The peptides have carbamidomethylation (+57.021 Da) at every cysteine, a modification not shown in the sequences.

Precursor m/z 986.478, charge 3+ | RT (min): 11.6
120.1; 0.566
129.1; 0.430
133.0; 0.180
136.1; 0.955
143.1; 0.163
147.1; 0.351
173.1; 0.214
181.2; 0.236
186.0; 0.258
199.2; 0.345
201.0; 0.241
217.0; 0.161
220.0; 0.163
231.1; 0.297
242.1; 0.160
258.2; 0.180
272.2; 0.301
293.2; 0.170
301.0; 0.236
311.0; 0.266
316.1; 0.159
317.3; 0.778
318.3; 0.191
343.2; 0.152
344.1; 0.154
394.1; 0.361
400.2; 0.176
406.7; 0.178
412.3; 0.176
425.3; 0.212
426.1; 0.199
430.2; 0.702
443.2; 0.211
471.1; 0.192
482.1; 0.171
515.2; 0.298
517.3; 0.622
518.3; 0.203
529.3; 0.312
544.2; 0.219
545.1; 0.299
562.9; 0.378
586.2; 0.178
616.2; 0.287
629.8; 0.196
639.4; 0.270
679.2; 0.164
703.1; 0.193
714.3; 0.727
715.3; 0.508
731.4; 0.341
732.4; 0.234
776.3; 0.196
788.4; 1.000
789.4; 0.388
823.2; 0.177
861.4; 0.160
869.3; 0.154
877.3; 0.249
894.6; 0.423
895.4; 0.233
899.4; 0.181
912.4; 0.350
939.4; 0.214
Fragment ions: 147.1 y1; 317.3 y3; 430.2 y4; 517.3 y5; 616.2 y6; 731.4 y7; 788.4 y8; 272.2 b3; 400.2 b4; 293.2 b6^2; 714.3 b7; 912.4 b9; 129.1 y1-H2O; 242.1 y2-H2O; 412.3 y4-H2O; 443.2 a5; 120.1 imm(F); 136.1 imm(Y); 518.3 y5+i; 789.4 y8+i
Putative peptide: TGLKANEPTYFTVDCSEAGQGDVSIGIK - almost certain, 99%
PTMs: only the fixed ones; Formula: C127H201N33O46S; Calculated monoisotopic mass: 2956.4124 Da; Intensity explained: 47%; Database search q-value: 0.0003; Measured neutral mass: 2956.412 Da

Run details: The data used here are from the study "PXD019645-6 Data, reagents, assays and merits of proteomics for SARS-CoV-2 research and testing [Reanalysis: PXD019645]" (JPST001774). Cell line lysates digested to peptides, analysed on an Orbitrap Fusion Lumos; includes stable isotope labelled and PRM assays; these runs are reprocessed search results. Protease for the digest: trypsin. Acquired on Orbitrap Fusion Lumos. Fragment m/z values are accurate only to about 0.5.